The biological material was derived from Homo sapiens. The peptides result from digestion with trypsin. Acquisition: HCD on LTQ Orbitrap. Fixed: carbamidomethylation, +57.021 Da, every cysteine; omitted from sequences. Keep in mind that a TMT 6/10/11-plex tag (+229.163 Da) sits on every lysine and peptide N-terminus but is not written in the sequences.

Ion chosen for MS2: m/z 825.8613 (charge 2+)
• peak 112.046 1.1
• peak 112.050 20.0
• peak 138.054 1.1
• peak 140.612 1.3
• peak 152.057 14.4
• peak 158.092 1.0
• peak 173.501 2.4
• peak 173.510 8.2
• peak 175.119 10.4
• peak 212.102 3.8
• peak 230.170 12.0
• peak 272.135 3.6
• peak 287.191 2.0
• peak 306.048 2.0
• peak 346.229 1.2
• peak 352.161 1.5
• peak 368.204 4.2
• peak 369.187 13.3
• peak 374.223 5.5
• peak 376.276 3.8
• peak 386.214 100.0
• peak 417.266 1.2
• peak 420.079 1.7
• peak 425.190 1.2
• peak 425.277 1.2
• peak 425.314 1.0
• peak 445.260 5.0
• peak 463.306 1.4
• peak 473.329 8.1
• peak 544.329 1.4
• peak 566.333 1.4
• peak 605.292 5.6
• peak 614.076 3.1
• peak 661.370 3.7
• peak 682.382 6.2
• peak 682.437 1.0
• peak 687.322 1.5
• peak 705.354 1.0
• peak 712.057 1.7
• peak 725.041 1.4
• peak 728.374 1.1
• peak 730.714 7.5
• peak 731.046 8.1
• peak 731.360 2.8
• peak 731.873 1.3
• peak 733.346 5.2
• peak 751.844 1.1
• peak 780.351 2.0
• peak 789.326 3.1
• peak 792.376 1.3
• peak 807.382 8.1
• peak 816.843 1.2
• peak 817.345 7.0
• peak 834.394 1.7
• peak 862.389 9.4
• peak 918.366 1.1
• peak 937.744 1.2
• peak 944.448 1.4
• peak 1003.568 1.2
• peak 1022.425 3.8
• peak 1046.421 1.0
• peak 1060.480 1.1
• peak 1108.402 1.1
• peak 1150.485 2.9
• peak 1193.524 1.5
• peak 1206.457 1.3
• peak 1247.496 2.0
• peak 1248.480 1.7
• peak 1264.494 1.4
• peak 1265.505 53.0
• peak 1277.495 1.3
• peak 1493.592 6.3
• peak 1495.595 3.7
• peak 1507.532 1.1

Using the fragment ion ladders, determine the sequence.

The precursor at m/z 825.8613, charge 2+, has a neutral mass of 1649.708 Da.

y series read C-terminus first; origin at water plus a proton (19.018):
y1 175.119: +156.101 = R
y3 386.214: +211.095 = a gap consistent with N + P
y? 789.326: +403.112 = a stretch that the mass alone does not identify
y? 918.366: +129.040 = E
y? 1046.421: +128.055 = Q
y? 1206.457: +160.036 = C(+57.02)
y? 1277.495: +71.038 = A
What is left from the last y ion to MH+: 373.22 = a gap consistent with G + S, after taking off the terminal +229.16

Reading the b ions from the N-terminus, with a proton (1.007) as the start:
b1 287.191: +286.184 = G with the terminal +229.16
b2 374.223: +87.032 = S
b3 445.260: +71.037 = A
b4 605.292: +160.032 = C(+57.02)
b5 733.346: +128.054 = Q
b6 862.389: +129.043 = E
b7 1022.425: +160.036 = C(+57.02)
b8 1150.485: +128.060 = Q
b9 1265.505: +115.020 = D
MH+ - H2O - last b ion: 367.20 = a stretch that the mass alone does not identify

Together the steps give GSACQECQD[211.095 Da]R, with each open stretch written as its mass.

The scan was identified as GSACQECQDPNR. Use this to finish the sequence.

211.095 = PN (calculated 211.096)
Total: 1649.709 Da calculated, 1649.708 Da from the precursor.

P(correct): 0.99
Marked peaks: 175.119 y_1; 386.214 y_3; 789.326 y_6; 918.366 y_7; 1046.421 y_8; 1206.457 y_9; 1277.495 y_10; 287.191 b_1; 374.223 b_2; 445.260 b_3; 605.292 b_4; 733.346 b_5; 862.389 b_6; 1022.425 b_7; 1150.485 b_8; 1265.505 b_9; 158.092 y_1-NH3; 272.135 y_2-NH3; 368.204 y_3-H2O; 369.187 y_3-NH3; 1247.496 b_9-H2O; 1248.480 b_9-NH3; 346.229 a_2; 417.266 a_3; 705.354 a_5; 834.394 a_6; 816.843 precursor-H2O(2+); 817.345 precursor-NH3(2+); 212.102 internal PN; 230.170 whole tag